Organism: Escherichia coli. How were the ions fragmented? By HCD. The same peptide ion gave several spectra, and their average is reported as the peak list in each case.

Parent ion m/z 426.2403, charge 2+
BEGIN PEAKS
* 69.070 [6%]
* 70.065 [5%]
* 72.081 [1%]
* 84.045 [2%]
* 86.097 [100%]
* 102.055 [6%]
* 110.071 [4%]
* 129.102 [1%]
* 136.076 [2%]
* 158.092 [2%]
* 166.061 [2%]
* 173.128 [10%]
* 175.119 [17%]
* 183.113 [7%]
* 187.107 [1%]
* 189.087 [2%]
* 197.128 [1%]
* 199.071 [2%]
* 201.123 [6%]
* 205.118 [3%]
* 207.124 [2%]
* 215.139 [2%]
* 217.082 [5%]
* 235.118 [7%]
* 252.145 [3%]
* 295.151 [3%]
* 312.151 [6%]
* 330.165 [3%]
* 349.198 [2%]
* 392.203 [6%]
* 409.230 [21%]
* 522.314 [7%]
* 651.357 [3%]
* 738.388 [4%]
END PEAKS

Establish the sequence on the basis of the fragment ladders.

Precursor m/z = 426.2403, charge = 2+, neutral mass = 850.466 Da.

y series, C-terminal end first, starting from the mass of water plus a proton (19.018):
y1 175.119: +156.101 = R
y3 409.230: +234.111 = tentatively A + Y, or F + S, or H + P, order unknown
y4 522.314: +113.084 = L/I
y5 651.357: +129.043 = E
y6 738.388: +87.031 = S
Final y -> MH+: 113.09 = L/I

b series read N-terminus first; origin at a proton (1.007):
b2 201.123: +200.116 = tentatively L/I + S, or T + V, order unknown
b3 330.165: +129.042 = E

Partial sequence: LSEL{234.111}R. I and L are not distinguished.

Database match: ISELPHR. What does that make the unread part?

Gap 234.111 -> PH (234.112)
The peptide's calculated mass is 850.466 Da.

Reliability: secure, 99%
Ions assigned: 70.065 (immonium P); 84.045 (immonium E-H2O); 86.097 (immonium L/I); 102.055 (immonium E); 110.071 (immonium H); 158.092 (y1-NH3+); 173.128 (a2+); 175.119 (y1+); 183.113 (b2-H2O+); 189.087 (SE-CO internal); 199.071 (SE-H2O internal); 201.123 (b2+); 207.124 (PH-CO internal); 217.082 (SE internal); 235.118 (PH internal); 295.151 (y2-NH3+); 312.151 (b3-H2O+); 330.165 (b3+); 392.203 (y3-NH3+); 409.230 (y3+); 522.314 (y4+); 651.357 (y5+); 738.388 (y6+)